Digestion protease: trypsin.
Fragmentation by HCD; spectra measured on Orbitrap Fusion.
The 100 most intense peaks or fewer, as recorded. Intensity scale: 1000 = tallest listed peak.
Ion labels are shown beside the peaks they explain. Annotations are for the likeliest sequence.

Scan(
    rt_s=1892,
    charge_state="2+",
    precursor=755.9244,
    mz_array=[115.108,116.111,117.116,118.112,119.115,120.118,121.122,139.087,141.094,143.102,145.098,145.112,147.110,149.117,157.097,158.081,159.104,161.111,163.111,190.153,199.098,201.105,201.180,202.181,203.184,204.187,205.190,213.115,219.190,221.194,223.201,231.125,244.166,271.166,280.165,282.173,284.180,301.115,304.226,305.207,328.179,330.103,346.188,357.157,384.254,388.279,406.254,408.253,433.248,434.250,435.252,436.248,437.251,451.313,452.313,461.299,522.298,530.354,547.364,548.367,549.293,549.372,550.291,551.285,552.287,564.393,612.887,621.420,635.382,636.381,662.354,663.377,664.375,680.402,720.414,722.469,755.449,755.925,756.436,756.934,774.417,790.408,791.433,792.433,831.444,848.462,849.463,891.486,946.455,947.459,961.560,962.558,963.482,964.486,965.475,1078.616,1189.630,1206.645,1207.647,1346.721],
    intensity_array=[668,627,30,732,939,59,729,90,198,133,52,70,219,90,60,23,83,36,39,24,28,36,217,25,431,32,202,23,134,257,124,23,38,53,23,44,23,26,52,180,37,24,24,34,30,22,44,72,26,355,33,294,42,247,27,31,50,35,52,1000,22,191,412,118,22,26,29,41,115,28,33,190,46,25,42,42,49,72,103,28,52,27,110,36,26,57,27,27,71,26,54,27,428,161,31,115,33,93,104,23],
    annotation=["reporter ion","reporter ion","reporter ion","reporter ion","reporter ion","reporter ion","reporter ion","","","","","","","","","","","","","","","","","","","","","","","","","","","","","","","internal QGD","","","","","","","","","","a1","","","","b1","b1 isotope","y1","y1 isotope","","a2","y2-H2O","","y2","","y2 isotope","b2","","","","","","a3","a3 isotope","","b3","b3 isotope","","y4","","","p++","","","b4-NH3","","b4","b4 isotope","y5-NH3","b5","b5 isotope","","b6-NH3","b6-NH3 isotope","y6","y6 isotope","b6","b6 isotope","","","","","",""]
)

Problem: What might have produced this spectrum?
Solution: [iTRAQ8plex]-MNIQGDPK[iTRAQ8plex]
Conf.: very strong

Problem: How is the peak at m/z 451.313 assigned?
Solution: m/z 451.313: y1, the last residue (K), charge 1+.

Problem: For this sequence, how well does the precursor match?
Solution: The error is -6.1 ppm relative to the theoretical m/z of 755.9290.

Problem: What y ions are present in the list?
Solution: y1, y2, y4 and y6.